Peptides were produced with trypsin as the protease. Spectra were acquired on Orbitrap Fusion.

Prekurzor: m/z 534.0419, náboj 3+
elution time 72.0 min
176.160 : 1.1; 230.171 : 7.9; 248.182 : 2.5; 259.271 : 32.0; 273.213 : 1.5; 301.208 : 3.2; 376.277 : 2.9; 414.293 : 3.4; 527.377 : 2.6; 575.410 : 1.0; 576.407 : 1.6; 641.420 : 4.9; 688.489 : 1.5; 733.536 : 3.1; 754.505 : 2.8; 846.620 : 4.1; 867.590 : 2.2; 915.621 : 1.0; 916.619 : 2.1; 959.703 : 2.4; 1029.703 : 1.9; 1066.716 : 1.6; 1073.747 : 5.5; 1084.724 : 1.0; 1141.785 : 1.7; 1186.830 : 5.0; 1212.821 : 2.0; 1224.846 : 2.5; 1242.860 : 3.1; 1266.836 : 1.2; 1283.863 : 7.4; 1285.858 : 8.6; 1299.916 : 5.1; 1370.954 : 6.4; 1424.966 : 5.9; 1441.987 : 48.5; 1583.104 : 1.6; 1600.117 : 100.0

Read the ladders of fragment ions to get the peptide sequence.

Precursor record: m/z 534.0419 | charge 3+ | neutral mass 1599.104 Da.

y fragments, read from the C-terminus, starting with one water and one proton (19.018):
y1 376.277: +357.259 = K(+229.16)
y2 733.536: +357.259 = K(+229.16)
y3 846.620: +113.084 = L/I
y4 959.703: +113.083 = L/I
y5 1073.747: +114.044 = N
y6 1186.830: +113.083 = L/I
y7 1299.916: +113.086 = L/I
Step from the last y ion to MH+: 300.20 = A with the terminal +229.16

b fragments, read from the N-terminus, starting with one proton (1.007):
b1 301.208: +300.201 = A with the terminal +229.16
b2 414.293: +113.085 = L/I
b3 527.377: +113.084 = L/I
b4 641.420: +114.043 = N
b5 754.505: +113.085 = L/I
b6 867.590: +113.085 = L/I
b7 1224.846: +357.256 = K(+229.16)
What is left from the last b ion to MH+ less water: 357.25 = K(+229.16)

The sequence assigned to this spectrum is [+229.1629]-ALLNIIK[+229.1629]K[+229.1629], and its computed mass is 1599.106 Da. Telling L from I takes more than these masses.

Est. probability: 0.99
Fragment ions:
230.171 cleaved tag
273.213 a1
301.208 b1
376.277 y1
414.293 b2
527.377 b3
641.420 b4
733.536 y2
754.505 b5
846.620 y3
867.590 b6
959.703 y4
1073.747 y5
1186.830 y6
1224.846 b7
1299.916 y7
1600.117 p